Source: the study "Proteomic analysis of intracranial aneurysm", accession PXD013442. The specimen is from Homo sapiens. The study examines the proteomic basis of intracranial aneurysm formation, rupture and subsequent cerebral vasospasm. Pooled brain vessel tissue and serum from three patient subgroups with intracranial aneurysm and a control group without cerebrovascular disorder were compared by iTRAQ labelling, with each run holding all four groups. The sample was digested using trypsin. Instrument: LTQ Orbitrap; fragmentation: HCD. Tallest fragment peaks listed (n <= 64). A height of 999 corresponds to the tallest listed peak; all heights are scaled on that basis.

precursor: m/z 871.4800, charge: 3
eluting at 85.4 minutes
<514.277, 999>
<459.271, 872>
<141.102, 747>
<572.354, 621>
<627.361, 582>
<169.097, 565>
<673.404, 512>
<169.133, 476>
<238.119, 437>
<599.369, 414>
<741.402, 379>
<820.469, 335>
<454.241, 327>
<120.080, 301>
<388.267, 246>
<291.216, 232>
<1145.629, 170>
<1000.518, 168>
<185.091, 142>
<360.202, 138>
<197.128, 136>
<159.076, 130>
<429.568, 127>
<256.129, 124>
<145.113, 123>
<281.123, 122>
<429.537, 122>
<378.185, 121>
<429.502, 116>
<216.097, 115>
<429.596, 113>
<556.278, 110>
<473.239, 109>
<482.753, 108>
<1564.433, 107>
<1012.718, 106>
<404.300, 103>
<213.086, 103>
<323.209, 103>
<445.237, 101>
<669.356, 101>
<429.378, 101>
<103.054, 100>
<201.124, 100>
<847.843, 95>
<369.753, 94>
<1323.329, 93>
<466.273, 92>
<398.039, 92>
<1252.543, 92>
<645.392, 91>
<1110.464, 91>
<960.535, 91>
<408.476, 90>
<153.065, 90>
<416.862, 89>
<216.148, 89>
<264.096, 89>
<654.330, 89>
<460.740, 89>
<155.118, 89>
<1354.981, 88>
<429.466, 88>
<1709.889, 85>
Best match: [iTRAQ4plex]-ASGPGLNTTGVPASLPVEFTID[Dehydrated]AK[iTRAQ4plex] [high, 90%]
PTMs: an iTRAQ 4-plex tag on the N-terminus, dehydration on D22 and an iTRAQ 4-plex tag on K24; Chemical formula: C112[13C]6H190N28[15N]2O36; Monoisotopic mass: 2611.4101 Da; Precursor mass error: +3.1 ppm; Cleavages seen: 12 of 23; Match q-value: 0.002; Source protein: Filamin-A (FLNA, P21333); Observed mass: 2611.418 Da
Assigned peaks: 291.216 [y_1 +K[iTRAQ4plex]], 459.271 [y_3 +D[Dehydrated]A], 572.354 [y_4 +I], 673.404 [y_5 +T], 820.469 [y_6 +F], 1145.629 [y_9 +PVE], 216.148 [b_1 +[iTRAQ4plex]-A], 360.202 [b_3 +SG], 514.277 [b_5 +PG], 627.361 [b_6 +L], 741.402 [b_7 +N], 1000.518 [b_10 +TTG], 599.369 [a_6], 141.102 [int(PA-CO)], 159.076 [int(TG)], 169.097 [int(PA)], 169.133 [int(VP-CO)], 197.128 [int(VP)], 201.124 [int(SL)], 216.097 [int(NT)], 238.119 [int(PAS-H2O)], 256.129 [int(PAS)], 473.239 [int(PVEF)], 120.080 [Imm-F]